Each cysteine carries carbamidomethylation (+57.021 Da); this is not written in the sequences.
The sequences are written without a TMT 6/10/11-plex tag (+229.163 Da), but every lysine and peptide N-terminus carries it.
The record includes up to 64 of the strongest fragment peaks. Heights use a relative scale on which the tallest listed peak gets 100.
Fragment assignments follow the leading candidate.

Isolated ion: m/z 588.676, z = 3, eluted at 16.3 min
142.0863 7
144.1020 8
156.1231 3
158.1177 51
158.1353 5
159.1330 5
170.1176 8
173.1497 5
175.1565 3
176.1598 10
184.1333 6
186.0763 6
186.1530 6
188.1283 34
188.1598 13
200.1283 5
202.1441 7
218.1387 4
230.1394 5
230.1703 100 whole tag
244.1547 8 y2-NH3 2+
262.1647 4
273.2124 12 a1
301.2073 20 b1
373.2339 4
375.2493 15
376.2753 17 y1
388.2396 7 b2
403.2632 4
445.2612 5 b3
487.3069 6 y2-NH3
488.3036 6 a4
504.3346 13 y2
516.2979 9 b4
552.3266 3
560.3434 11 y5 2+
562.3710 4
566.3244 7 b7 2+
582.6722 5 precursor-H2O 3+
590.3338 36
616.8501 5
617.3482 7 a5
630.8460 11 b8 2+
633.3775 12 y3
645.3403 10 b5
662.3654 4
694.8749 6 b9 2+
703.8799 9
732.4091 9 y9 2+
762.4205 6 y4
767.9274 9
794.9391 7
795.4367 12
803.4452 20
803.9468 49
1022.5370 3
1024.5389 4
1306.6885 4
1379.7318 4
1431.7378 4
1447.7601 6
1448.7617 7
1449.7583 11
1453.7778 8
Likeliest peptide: ASGAEKEEQK
Certainty: confident, 99%
Mods: only the fixed ones
Formula: C67[13C]12H133N16[15N]3O25
Share of listed intensity explained: 40%
From protein: GTPase IMAP family member 4 (Gimap4, Q99JY3)

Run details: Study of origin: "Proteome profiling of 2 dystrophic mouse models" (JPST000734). Source organism: Mus musculus. Experimental condition: strain: C57BL/6 background; material: tibialis anterior muscle; health: mixed: healthy and Duchenne muscular dystrophy models; time: 80 weeks of age; multiplexed genotypes: wild type, mdx, mdx52 (3 mice each); fraction: IEF fraction 72. Proteolysis was carried out with trypsin. Acquisition: HCD on Q Exactive.